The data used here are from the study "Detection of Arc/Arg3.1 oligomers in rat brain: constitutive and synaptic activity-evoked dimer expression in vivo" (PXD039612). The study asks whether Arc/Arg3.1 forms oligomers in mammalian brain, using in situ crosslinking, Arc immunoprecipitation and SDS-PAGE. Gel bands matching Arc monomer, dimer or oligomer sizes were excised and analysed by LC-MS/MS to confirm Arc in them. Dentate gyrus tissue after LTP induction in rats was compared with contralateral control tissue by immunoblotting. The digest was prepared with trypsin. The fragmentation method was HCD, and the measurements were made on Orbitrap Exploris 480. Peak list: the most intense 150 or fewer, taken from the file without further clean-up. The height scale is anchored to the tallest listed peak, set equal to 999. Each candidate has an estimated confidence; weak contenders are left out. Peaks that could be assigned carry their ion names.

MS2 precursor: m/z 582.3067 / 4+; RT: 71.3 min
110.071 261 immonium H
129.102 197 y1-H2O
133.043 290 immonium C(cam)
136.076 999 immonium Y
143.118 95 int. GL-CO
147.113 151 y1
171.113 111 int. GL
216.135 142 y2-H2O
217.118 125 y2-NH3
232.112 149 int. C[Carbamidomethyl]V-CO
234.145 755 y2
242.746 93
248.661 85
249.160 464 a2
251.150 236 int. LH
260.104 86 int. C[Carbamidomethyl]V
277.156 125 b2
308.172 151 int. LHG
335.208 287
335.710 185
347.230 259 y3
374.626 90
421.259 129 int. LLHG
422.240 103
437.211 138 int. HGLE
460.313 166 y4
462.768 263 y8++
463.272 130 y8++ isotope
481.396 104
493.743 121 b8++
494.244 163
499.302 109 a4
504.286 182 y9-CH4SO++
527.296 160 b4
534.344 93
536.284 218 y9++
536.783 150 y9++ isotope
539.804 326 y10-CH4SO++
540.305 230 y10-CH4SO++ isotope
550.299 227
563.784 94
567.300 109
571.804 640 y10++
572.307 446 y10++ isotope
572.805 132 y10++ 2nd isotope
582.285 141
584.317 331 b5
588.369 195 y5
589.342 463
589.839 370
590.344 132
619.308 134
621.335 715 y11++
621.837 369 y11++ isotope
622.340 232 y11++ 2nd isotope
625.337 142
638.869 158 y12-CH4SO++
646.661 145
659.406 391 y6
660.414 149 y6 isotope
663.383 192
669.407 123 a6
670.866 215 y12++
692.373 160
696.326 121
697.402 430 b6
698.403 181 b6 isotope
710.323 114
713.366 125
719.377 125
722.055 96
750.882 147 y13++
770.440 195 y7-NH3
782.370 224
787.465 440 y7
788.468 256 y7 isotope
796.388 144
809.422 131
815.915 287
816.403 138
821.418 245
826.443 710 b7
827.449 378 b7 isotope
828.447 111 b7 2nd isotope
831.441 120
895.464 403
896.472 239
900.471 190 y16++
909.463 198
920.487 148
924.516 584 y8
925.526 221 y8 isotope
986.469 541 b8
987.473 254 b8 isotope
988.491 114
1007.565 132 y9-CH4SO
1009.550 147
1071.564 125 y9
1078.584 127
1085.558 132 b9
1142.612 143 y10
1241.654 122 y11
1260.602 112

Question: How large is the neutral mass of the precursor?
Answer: Neutral mass = 4 × (m/z − 1.00728) = 2325.198 Da.

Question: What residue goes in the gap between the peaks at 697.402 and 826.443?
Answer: It works out to 129.041, which fits glutamate (E) (residue mass 129.043).

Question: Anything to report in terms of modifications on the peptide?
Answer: Yes, carbamidomethylation on C8 and oxidation on M12.

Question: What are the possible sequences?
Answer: YLLHGLEC[Carbamidomethyl]VVAM[Oxidation]HQAQLISK (prob. 99%)
Further peaks fit a co-eluting peptide: ELVEADLFAR [z=2] - 692.37 = y6, 821.42 = y7, 920.49 = y8, 988.49 = b9